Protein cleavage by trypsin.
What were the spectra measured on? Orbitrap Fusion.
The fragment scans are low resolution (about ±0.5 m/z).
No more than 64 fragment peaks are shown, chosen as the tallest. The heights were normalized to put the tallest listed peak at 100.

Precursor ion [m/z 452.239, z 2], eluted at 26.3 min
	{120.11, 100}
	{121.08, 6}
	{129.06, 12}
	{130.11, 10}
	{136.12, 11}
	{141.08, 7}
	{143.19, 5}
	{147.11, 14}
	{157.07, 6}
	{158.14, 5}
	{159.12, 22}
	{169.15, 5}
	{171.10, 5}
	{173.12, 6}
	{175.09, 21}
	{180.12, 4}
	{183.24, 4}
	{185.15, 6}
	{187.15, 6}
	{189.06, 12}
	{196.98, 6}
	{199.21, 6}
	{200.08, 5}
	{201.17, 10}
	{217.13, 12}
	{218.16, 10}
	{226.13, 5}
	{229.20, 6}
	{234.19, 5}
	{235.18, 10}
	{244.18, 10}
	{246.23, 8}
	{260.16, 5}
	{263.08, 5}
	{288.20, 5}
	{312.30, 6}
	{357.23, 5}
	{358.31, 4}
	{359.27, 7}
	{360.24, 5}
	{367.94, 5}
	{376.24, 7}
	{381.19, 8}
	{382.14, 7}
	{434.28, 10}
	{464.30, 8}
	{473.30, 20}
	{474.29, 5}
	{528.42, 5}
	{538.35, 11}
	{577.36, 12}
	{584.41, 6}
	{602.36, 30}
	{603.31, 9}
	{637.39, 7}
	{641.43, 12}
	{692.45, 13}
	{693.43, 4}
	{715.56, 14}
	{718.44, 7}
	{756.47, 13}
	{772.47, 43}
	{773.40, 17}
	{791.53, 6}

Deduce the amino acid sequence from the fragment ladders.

The neutral mass of the precursor (m/z 452.239, 2+) is 902.463 Da.

y ladder from the C-terminus, baseline water + proton = 19.018:
y1 175.09: +156.07 = R
y2 246.23: +71.14 = A
y3 359.27: +113.04 = L/I
y4 473.30: +114.03 = N
y5 602.36: +129.06 = E
y6 715.56: +113.20 = L/I
y7 772.47: +56.91 = G
Remainder from the last y ion to MH+: 131.00 = M

The matching peptide is MGLENLAR; 902.464 Da is its calculated mass. The steps do not tell L from I, so the letters chosen there are not shown by the ladders.

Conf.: 0.99
Assignments: 171.10 -> b2-H2O | 175.09 -> y1 | 189.06 -> b2 | 229.20 -> y2-NH3 | 246.23 -> y2 | 359.27 -> y3 | 473.30 -> y4 | 474.29 -> y4+i | 584.41 -> y5-H2O | 602.36 -> y5 | 603.31 -> y5+i | 715.56 -> y6 | 772.47 -> y7 | 773.40 -> y7+i